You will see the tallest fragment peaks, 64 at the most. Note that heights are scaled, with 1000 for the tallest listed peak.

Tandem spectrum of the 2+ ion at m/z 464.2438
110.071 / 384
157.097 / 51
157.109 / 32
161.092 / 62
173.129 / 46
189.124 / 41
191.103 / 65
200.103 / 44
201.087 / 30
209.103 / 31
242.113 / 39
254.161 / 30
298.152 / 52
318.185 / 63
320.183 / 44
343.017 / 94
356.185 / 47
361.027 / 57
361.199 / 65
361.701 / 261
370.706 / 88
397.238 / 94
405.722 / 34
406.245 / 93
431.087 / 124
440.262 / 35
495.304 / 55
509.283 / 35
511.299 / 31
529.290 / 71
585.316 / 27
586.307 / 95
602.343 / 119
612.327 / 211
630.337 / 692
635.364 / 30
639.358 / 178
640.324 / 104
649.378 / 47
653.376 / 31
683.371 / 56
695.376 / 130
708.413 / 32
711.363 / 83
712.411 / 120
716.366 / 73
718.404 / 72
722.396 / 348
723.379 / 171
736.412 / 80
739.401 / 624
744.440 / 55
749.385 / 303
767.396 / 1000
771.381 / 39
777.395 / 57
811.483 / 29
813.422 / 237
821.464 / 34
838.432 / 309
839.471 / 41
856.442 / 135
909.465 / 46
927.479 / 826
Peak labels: 161.092 -> y2, 298.152 -> y3, 200.103 -> y4++, 771.381 -> y8, 254.161 -> b2, 529.290 -> b5, 630.337 -> b6, 767.396 -> b7, 838.432 -> b8, 612.327 -> b6-H2O, 749.385 -> b7-H2O, 602.343 -> a6, 739.401 -> a7, 927.479 -> precursor, 110.071 -> imm(H)
Call: RPGFATHAA
Estimated confidence: 0.99
Alternatives: n/a
Mods: none | Formula: C41H62N14O11 | Calculated mass: 926.4722 Da | Intensity explained: 55% | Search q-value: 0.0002 | Source protein: Integrin beta-4 (ITGB4, P16144) | Order taken from the database: G3-A5
Likely interfering peptide: LPRQPGSTA (2+, m/z 463.76): 191.103 -> y2, 495.304 -> b4, 649.378 -> b6, 716.366 -> y7, 736.412 -> b7, 813.422 -> y8

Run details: The sample was obtained from Homo sapiens. Experimental condition: material: primary tumor tissue (large intestine); clinical group: mucinous adenocarcinoma; extract: HLA class I peptides (W6/32 immunoprecipitation). Prep note: protease digestion skipped. What were the spectra measured on? Orbitrap Ascend.